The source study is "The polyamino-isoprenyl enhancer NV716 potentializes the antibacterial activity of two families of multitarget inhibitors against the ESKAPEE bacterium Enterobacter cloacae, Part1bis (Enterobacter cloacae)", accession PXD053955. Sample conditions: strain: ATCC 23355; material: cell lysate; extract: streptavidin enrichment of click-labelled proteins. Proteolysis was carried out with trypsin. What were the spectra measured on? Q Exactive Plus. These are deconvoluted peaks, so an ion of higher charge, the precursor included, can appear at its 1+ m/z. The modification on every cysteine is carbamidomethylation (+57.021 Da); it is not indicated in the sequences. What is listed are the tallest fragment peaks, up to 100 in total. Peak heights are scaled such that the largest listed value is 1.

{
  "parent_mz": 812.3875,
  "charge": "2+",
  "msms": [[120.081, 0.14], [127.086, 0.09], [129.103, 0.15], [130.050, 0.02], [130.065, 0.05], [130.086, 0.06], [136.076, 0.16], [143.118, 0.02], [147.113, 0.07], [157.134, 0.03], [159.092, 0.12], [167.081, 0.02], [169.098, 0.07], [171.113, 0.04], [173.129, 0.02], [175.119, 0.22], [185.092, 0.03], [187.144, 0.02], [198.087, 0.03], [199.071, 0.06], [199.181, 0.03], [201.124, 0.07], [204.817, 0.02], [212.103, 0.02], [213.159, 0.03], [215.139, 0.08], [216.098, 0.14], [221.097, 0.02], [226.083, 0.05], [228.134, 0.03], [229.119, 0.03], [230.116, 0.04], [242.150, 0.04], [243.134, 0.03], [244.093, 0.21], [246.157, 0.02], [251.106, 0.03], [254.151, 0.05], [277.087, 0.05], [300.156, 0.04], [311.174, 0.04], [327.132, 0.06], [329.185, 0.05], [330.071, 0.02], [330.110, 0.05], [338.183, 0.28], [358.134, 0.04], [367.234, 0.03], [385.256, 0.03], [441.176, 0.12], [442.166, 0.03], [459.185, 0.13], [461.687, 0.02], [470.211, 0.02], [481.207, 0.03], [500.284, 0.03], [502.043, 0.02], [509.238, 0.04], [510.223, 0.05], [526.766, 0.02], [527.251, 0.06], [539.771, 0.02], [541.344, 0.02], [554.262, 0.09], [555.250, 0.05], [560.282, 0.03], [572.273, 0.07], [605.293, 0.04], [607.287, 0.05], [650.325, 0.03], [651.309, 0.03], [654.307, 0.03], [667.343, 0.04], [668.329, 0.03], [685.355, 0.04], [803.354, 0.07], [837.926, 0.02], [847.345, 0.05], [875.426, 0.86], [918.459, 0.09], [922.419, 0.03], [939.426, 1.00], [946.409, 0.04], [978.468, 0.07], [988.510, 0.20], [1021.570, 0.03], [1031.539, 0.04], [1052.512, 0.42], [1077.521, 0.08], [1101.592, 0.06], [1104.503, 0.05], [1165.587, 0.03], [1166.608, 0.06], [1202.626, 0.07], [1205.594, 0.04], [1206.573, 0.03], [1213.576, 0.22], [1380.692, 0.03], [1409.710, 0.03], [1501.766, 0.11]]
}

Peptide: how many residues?
Peptide length = 13 residues.

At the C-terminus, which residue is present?
Residue: arginine (R).

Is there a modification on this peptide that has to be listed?
Yes. Mods: oxidation on M9.

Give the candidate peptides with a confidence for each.
NENTLLPEM(+15.99)LDYR (99%)

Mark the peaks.
y1+ = 175.119 | y2+ = 338.183 | y7+ = 939.426 | y7++ = 470.211 | y8+ = 1052.512 | y8++ = 526.766 | y9+ = 1165.587 | y11+ = 1380.692 | b2+ = 244.093 | b3+ = 358.134 | b4+ = 459.185 | b5+ = 572.273 | b6+ = 685.355 | y7-CH4SO+ = 875.426 | y8-CH4SO+ = 988.510 | y9-CH4SO+ = 1101.592 | b2-H2O+ = 226.083 | b4-H2O+ = 441.176 | b5-H2O+ = 554.262 | b5-NH3+ = 555.250 | b6-H2O+ = 667.343 | b6-NH3+ = 668.329 | a2+ = 216.098 | internal-TL-CO = 187.144 | internal-LD-CO = 201.124 | internal-TL = 215.139 | internal-LD = 229.119 | internal-EM(+15.99) = 277.087 | internal-NTL-H2O = 311.174 | internal-NTL = 329.185 | imm Y = 136.076

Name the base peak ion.
The peak at m/z 939.426 comes from y7+, that is, the last 7 residues (PEMLDYR), charge 1+.

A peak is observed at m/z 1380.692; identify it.
The ion y11+ gives the peak at m/z 1380.692; it corresponds to the last 11 residues (NTLLPEMLDYR), charge 1+.

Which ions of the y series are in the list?
y1, y2, y7, y8, y9 and y11.

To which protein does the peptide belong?
tRNA uridine 5-carboxymethylaminomethyl modification enzyme MnmG (mnmG, A0A7H8UBF1), residues 565 to 577 (not unique: other genes encoding it, 1).